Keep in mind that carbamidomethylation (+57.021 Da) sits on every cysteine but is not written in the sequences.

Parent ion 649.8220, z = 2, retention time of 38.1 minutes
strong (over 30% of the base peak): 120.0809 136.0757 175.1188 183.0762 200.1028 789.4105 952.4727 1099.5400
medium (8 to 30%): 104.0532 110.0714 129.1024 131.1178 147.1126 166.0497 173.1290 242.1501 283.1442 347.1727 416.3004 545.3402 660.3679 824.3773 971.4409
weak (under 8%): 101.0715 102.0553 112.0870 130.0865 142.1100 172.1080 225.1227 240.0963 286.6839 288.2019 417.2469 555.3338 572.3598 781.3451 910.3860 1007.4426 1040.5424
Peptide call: AQFYEDEIRK
Confidence in the match: 99%
Elemental formula: C58H87N15O19 | Calculated monoisotopic mass: 1297.6303 Da | Precursor mass error: -0.6 ppm | Matched intensity: 69% | Bond coverage: 7 of 9 | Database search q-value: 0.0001 | Residues the ladder does not order: A1-Q2, I8-R9
Peak labels:
mz,ion
101.0715,imm. Q
102.0553,imm. E
112.0870,imm. R-NH3
120.0809,imm. F
129.1024,y_1-H2O
130.0865,y_1-NH3
136.0757,imm. Y
147.1126,y_1
172.1080,a_2
183.0762,b_2-NH3
200.1028,b_2
347.1727,b_3
416.3004,y_3
545.3402,y_4
660.3679,y_5
789.4105,y_6
952.4727,y_7
1099.5400,y_8

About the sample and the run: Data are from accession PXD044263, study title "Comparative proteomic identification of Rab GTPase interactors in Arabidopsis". The specimen is from Arabidopsis thaliana. Recorded for this sample: strain: Col-0; material: roots; treatment: naphthyl acetic acid; dose: 5 µM; time: 3 days after treatment (17 days growth); medium: 0.3x Murashige and Skoog, 1% sucrose, liquid; extract: anti-GFP co-immunoprecipitation of crosslinked microsomes. The proteins underwent trypsin digestion. MS instrument: Q Exactive.